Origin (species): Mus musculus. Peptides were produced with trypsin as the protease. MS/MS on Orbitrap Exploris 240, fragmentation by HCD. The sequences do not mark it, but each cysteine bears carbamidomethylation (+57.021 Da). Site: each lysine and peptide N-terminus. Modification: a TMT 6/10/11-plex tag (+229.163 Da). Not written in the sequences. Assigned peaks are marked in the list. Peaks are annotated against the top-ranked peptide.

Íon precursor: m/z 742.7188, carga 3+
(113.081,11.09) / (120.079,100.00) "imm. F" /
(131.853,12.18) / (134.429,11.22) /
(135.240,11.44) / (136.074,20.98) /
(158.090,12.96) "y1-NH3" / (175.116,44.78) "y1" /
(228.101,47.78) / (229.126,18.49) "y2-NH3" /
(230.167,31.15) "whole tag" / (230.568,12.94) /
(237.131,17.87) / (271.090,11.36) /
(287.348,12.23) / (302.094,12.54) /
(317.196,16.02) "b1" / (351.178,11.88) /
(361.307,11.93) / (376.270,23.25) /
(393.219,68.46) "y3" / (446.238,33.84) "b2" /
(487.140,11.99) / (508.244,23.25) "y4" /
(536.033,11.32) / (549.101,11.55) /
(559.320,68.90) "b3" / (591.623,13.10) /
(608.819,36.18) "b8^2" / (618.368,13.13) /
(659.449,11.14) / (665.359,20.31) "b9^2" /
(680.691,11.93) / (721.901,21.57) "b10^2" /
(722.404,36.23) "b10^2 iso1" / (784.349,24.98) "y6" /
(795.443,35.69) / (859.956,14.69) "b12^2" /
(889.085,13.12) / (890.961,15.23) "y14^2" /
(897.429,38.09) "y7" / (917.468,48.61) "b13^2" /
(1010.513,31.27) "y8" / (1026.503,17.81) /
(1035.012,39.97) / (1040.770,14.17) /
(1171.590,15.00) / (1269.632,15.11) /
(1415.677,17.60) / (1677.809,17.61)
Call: SELPRFQELIFEDFAR
Certainty: near certain
Alternative assignments: -
Molecular formula: C100[13C]4H157N24[15N]O29
Precursor mass error: -15.2 ppm
Matched intensity: 59%
Bonds covered: 9 of 15
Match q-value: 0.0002
Source protein: Protein Niban 2 (Niban2, Q8R1F1)
Position in protein: 514-529
Organism: Mus musculus
Measured neutral mass: 2225.135 Da